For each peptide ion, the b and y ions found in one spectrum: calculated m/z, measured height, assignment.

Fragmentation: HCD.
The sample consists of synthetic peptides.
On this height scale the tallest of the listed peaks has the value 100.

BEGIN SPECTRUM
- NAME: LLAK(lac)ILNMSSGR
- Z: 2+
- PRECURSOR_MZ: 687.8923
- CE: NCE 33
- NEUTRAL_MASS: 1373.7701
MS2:
175.119; 26 (y(1)) | 227.175; 37 (b(2)) | 232.140; 5 (y(2)) | 298.213; 9 (b(3)) | 319.172; 5 (y(3)) |
406.204; 14 (y(4)) | 498.329; 23 (b(4)) | 537.245; 15 (y(5)) | 539.290; 4 (y(9) 2+) | 611.413; 6 (b(5)) |
651.288; 46 (y(6)) | 764.372; 100 (y(7)) | 877.456; 99 (y(8)) | 1077.572; 33 (y(9)) | 1148.609; 71 (y(10)) |
1261.693; 5 (y(11))
END SPECTRUM

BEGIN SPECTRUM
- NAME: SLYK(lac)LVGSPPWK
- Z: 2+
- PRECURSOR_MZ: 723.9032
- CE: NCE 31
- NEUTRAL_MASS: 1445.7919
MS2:
147.113; 81 (y(1)) | 201.123; 73 (b(2)) | 336.179; 5 (y(6) 2+) | 364.187; 41 (b(3)) | 430.245; 15 (y(3)) |
509.284; 12 (b(9) 2+) | 527.298; 100 (y(4)) | 564.303; 23 (b(4)) | 614.330; 7 (y(5)) | 623.845; 10 (y(10) 2+) |
671.351; 35 (y(6)) | 677.387; 11 (b(5)) | 680.387; 66 (y(11) 2+) | 770.420; 36 (y(7)) | 883.504; 40 (y(8)) |
1017.562; 1 (b(9)) | 1083.620; 2 (y(9)) | 1114.614; 2 (b(10)) | 1246.683; 21 (y(10)) | 1359.767; 11 (y(11))
END SPECTRUM

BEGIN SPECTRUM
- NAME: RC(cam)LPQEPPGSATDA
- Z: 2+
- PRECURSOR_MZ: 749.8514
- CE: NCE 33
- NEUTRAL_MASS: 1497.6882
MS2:
205.082; 8 (y(2)) | 430.223; 21 (b(3)) | 618.273; 10 (y(7)) | 655.334; 13 (b(5)) | 715.326; 45 (y(8)) |
784.377; 100 (b(6)) | 881.430; 14 (b(7)) | 1122.536; 7 (b(10)) | 1193.573; 10 (b(11))
END SPECTRUM

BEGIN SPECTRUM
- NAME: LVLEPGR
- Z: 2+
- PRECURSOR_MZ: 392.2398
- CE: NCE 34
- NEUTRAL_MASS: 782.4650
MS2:
175.119; 26 (y(1)) | 213.160; 23 (b(2)) | 232.140; 2 (y(2)) | 326.244; 1 (b(3)) | 329.193; 100 (y(3)) |
458.236; 16 (y(4)) | 571.320; 95 (y(5)) | 670.388; 16 (y(6))
END SPECTRUM

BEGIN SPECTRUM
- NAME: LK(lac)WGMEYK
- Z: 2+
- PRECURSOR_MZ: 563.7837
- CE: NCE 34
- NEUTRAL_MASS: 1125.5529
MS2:
147.113; 13 (y(1)) | 310.176; 32 (y(2)) | 314.207; 31 (b(2)) | 439.219; 9 (y(3)) | 500.287; 3 (b(3)) |
507.242; 4 (y(7) 2+) | 557.308; 2 (b(4)) | 570.259; 9 (y(4)) | 627.281; 42 (y(5)) | 688.349; 1 (b(5)) |
813.360; 100 (y(6)) | 817.391; 1 (b(6)) | 1013.476; 23 (y(7))
END SPECTRUM

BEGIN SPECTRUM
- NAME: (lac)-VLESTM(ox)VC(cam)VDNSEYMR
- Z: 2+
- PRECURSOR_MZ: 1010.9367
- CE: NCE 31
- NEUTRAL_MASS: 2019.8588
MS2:
172.097; 17 (b(1)) | 175.119; 100 (y(1)) | 285.181; 85 (b(2)) | 306.159; 22 (y(2)) | 414.223; 82 (b(3)) |
469.223; 30 (y(3)) | 501.255; 29 (b(4)) | 598.265; 12 (y(4)) | 602.303; 18 (b(5)) | 685.297; 31 (y(5)) |
749.339; 6 (b(6)) | 799.340; 37 (y(6)) | 868.850; 11 (y(14) 2+) | 914.367; 48 (y(7)) | 1013.436; 31 (y(8)) |
1173.466; 1 (y(9)) | 1222.533; 4 (b(10)) | 1520.618; 1 (y(12))
END SPECTRUM

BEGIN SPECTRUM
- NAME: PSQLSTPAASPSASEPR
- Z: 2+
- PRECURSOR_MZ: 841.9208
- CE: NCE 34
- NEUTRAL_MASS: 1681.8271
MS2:
175.119; 11 (y(1)) | 185.092; 3 (b(2)) | 272.172; 20 (y(2)) | 313.151; 30 (b(3)) | 426.235; 14 (b(4)) |
513.267; 4 (b(5)) | 743.368; 13 (y(7)) | 830.400; 13 (y(8)) | 901.437; 7 (y(9)) | 972.474; 6 (y(10)) |
1069.527; 100 (y(11)) | 1170.575; 22 (y(12)) | 1257.607; 36 (y(13)) | 1370.691; 13 (y(14)) | 1585.782; 3 (y(16))
END SPECTRUM

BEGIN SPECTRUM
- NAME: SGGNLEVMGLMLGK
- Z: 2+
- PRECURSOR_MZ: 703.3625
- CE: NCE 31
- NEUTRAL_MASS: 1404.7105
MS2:
145.061; 40 (b(2)) | 147.113; 37 (y(1)) | 202.082; 22 (b(3)) | 204.134; 67 (y(2)) | 316.125; 66 (b(4)) |
317.218; 42 (y(3)) | 429.209; 42 (b(5)) | 448.259; 39 (y(4)) | 489.262; 4 (y(9) 2+) | 558.252; 18 (b(6)) |
561.343; 7 (y(5)) | 618.364; 59 (y(6)) | 657.320; 7 (b(7)) | 749.405; 77 (y(7)) | 788.361; 4 (b(8)) |
845.382; 7 (b(9)) | 848.473; 67 (y(8)) | 958.466; 9 (b(10)) | 977.516; 100 (y(9)) | 1090.600; 32 (y(10)) |
1204.643; 3 (y(11)) | 1261.664; 2 (y(12)) | 1318.686; 1 (y(13))
END SPECTRUM